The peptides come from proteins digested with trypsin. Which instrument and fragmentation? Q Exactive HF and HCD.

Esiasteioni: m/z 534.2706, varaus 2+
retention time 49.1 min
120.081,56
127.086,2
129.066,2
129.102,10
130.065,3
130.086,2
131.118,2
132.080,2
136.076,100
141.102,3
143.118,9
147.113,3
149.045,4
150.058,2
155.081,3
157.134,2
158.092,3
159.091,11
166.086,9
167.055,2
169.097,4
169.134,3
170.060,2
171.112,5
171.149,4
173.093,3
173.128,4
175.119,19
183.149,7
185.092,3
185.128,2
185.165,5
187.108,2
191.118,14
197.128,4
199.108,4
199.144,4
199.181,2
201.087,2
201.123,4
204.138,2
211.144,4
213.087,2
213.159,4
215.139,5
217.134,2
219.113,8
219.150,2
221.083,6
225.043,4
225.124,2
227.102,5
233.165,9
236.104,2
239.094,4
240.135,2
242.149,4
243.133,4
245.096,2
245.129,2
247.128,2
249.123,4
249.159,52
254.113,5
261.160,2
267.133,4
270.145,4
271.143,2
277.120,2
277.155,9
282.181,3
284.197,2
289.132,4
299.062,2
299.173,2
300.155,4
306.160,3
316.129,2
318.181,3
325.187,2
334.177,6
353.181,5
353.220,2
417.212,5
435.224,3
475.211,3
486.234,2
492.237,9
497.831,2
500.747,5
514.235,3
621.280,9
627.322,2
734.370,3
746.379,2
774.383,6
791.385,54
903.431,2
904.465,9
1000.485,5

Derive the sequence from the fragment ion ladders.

With a charge of 2+, the precursor at m/z 534.2706 amounts to 1066.527 Da as a neutral molecule.

Beginning at water plus a proton (19.018), read the y ions from the C-terminus:
y1 175.119: +156.101 = R
y2 306.160: +131.041 = M
y3 492.237: +186.077 = W
y4 621.280: +129.043 = E
y5 734.370: +113.090 = L/I
y6 791.385: +57.015 = G
y7 904.465: +113.080 = L/I
MH+ exceeds the last y ion by 163.07, corresponding to Y

Start at 1.007 (a proton) and follow the b series from the N-terminus:
b2 277.155: +276.148 = maybe L/I + Y; order not shown
b3 334.177: +57.022 = G

Match = YLGIEWMR, mass (calc.) = 1066.527 Da. The steps do not tell L from I, so the letters chosen there are not shown by the ladders.

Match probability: 99%
Fragment assignments: 175.119 y1, 306.160 y2, 492.237 y3, 621.280 y4, 734.370 y5, 791.385 y6, 904.465 y7, 277.155 b2, 334.177 b3, 158.092 y1-17, 289.132 y2-17, 475.211 y3-17, 249.159 a2, 143.118 int. LG-28, 171.112 int. LG, 215.139 int. IE-28, 225.124 int. IE-18, 243.133 int. IE, 284.197 int. LGI, 300.155 int. GIE, 316.129 int. EW, 486.234 int. GIEW, 136.076 Imm-Y, 159.091 Imm-W